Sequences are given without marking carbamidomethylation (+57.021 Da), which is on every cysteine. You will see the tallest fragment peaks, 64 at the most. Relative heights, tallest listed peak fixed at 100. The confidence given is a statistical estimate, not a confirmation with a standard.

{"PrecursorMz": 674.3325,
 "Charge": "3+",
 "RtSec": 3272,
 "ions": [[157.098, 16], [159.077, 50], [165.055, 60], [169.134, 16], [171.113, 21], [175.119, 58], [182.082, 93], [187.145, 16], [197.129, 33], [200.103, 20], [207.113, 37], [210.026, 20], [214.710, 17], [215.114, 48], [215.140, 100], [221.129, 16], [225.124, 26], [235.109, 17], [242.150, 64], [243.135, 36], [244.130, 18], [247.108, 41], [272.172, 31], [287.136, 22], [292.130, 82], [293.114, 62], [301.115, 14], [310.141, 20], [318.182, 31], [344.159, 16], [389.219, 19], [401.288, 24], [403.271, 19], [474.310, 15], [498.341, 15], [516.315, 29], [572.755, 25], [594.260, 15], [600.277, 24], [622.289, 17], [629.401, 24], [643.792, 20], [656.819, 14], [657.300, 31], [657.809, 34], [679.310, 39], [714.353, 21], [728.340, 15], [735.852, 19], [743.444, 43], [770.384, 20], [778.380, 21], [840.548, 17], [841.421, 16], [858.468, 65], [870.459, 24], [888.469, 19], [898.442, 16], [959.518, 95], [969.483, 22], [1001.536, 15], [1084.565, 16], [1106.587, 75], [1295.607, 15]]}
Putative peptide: SAQGDK[+43.0058]ADSFHVALQLQY
Match confidence: 65%
Other contenders: something else 35%
What each peak is: 182.08 is y1, 310.14 is y2, 159.08 is b2, 287.14 is b3, 344.16 is b4, 594.26 is b11 2+, 643.79 is b12 2+, 679.31 is b13 2+, 735.85 is b14 2+, 292.13 is y2-H2O, 293.11 is y2-NH3

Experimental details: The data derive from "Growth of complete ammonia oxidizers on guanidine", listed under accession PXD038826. Taxon: Candidatus Nitrospira inopinata. Proteins were cut into peptides with trypsin. Which instrument and fragmentation? Q Exactive HF and HCD.